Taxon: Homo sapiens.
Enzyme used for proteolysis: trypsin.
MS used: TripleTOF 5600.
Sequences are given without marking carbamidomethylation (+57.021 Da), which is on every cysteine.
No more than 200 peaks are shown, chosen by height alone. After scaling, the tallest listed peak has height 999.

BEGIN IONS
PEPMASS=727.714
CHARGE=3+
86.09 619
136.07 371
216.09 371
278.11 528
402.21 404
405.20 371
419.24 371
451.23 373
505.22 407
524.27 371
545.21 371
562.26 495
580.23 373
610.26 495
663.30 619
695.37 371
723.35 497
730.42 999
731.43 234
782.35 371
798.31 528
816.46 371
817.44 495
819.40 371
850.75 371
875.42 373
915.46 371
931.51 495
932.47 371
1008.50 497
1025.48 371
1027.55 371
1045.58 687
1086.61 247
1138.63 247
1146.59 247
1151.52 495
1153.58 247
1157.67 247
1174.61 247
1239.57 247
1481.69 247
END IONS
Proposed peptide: MFENEFLLLLNSPTIPFR
P(correct): 90%
PTMs: none | Share of listed intensity explained: 23% | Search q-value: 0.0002 | Taxon: Homo sapiens | Precursor neutral mass: 2180.120 Da | Residues whose order the peaks leave open: M1-F6, P13-I15, P16-R18
Peak annotations:
402.21  y3-NH3+
419.24  y3+
730.42  y6+
798.31  b6+
817.44  y7+
931.51  y8+
1027.55  y9-NH3+
1157.67  y10+